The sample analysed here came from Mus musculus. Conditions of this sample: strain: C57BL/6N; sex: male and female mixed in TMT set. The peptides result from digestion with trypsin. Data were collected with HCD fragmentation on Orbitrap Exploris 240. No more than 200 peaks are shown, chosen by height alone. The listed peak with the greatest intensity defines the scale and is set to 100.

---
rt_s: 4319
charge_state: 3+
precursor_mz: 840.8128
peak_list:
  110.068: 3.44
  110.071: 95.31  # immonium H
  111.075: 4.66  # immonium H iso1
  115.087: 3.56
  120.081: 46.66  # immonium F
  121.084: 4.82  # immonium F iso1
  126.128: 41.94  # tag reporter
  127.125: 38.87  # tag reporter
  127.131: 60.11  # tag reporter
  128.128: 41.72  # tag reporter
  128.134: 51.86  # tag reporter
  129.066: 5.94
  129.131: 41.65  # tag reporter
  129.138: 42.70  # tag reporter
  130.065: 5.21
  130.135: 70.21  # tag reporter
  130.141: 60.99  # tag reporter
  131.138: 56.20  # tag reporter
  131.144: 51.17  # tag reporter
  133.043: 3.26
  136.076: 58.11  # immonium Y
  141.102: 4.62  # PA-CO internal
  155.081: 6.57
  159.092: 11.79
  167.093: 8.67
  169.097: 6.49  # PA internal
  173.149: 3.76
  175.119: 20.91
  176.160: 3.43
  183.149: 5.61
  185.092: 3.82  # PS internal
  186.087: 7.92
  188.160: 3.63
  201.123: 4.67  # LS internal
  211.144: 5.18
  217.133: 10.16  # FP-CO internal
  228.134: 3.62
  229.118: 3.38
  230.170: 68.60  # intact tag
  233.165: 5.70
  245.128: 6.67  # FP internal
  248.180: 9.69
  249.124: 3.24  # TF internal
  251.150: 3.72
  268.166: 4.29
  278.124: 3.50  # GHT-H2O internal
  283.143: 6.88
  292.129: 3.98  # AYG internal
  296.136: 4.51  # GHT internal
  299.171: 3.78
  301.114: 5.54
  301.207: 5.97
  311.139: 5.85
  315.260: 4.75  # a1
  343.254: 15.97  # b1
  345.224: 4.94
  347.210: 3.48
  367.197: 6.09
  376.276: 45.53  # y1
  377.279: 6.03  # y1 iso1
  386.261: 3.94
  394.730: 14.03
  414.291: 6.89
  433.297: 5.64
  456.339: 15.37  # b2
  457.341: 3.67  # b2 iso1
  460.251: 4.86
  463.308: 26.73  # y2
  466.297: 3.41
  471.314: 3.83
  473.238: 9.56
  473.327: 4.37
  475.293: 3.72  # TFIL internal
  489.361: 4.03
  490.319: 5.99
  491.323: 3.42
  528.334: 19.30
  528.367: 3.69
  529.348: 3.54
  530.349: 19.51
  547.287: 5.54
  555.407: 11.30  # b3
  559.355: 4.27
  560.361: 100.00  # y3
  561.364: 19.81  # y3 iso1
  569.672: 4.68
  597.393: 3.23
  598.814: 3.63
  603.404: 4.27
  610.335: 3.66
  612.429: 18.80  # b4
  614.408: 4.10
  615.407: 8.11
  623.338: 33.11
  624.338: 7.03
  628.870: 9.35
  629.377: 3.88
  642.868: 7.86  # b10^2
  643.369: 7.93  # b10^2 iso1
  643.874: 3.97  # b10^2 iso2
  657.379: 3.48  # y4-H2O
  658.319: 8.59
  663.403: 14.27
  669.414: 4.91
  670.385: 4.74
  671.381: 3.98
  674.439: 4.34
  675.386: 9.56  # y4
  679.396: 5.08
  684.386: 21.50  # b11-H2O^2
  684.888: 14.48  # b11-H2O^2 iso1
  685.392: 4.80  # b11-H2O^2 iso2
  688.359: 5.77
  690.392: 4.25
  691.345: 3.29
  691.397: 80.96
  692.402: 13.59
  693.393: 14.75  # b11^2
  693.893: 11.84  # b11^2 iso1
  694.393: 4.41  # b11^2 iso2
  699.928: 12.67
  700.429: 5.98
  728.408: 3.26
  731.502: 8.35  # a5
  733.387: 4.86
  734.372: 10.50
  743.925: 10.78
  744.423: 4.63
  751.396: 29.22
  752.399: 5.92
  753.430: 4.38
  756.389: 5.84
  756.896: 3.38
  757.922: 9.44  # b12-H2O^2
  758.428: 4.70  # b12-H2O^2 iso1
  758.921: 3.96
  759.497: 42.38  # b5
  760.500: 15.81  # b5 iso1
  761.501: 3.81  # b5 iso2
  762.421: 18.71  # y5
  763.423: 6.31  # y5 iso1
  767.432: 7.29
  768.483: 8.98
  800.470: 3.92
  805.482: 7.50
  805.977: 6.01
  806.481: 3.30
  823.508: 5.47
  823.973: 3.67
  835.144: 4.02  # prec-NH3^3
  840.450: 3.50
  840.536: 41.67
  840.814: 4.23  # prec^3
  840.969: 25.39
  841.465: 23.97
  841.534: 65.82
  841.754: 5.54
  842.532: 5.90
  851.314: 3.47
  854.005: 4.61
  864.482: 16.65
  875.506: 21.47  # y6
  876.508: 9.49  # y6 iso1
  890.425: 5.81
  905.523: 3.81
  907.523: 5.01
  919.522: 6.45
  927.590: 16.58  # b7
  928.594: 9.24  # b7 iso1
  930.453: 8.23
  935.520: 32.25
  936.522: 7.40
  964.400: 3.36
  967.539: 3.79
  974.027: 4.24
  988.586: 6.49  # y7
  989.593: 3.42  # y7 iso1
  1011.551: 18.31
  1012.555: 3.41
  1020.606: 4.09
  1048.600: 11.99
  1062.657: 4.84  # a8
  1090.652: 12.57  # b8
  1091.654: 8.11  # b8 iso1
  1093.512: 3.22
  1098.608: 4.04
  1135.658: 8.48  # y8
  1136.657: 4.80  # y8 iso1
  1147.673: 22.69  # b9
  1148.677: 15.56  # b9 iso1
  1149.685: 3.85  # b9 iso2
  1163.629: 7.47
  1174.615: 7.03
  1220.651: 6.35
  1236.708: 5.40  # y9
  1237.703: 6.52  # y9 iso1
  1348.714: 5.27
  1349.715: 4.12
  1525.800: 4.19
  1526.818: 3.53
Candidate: [TMT6plex]-LIVGFPAYGHTFILSDPSK[TMT6plex], probability 99%
Chemical formula: C115[13C]8H188N24[15N]2O30
Theoretical neutral mass: 2519.4194 Da
Precursor error: -1.1 ppm
Matched intensity: 60%
Likely also present: [TMT6plex]-QVVVEGQEPANFWMALGGK[TMT6plex]/3 at m/z 840.12, with 433.30 y2, 490.32 y3, 603.40 y4, 674.44 y5, 805.48 y6